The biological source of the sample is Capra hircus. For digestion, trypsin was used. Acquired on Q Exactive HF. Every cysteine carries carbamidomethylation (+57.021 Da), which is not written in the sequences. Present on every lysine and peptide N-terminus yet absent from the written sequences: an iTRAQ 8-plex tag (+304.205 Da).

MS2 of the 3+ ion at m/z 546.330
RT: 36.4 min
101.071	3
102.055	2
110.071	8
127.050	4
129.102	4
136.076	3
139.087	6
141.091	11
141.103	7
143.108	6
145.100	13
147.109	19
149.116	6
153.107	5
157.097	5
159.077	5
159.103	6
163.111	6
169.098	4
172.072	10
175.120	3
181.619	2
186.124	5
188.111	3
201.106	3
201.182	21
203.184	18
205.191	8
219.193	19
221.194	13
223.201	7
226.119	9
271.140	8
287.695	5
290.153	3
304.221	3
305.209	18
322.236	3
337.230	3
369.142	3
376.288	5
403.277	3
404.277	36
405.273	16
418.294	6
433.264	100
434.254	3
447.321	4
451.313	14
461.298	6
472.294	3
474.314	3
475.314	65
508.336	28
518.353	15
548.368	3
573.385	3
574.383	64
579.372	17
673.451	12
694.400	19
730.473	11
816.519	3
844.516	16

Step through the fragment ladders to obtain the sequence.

For the precursor at m/z 546.330 in charge state 3+, the neutral mass is 1635.968 Da.

With water plus a proton (19.018) as the starting point, the y ladder from the C-terminus reads:
y1 451.313: +432.295 = K(+304.21)
y2 508.336: +57.023 = G
y3 579.372: +71.036 = A
y4 694.400: +115.028 = D
Spacing between the final y ion and MH+: 942.58 = an unread stretch

b series, read from the N-terminus, starting from a proton (1.007):
b1 404.277: +403.270 = V with the terminal +304.21
b2 475.314: +71.037 = A
b3 574.383: +99.069 = V
b4 673.451: +99.068 = V
b5 730.473: +57.022 = G
b6 844.516: +114.043 = N

Between the cleavages of b 844.516 and y 694.400, by the precursor mass: 99.07 = V

Assigned peptide VAVVGNVDAGK, theoretical mass 1635.977 Da.

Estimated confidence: confident, 99%
Interpreted peaks: [(271.140, "internal VGN"), (305.209, "intact tag"), (376.288, "a1"), (404.277, "b1"), (447.321, "a2"), (451.313, "y1"), (475.314, "b2"), (508.336, "y2"), (574.383, "b3"), (579.372, "y3"), (673.451, "b4"), (694.400, "y4"), (730.473, "b5"), (816.519, "a6"), (844.516, "b6")]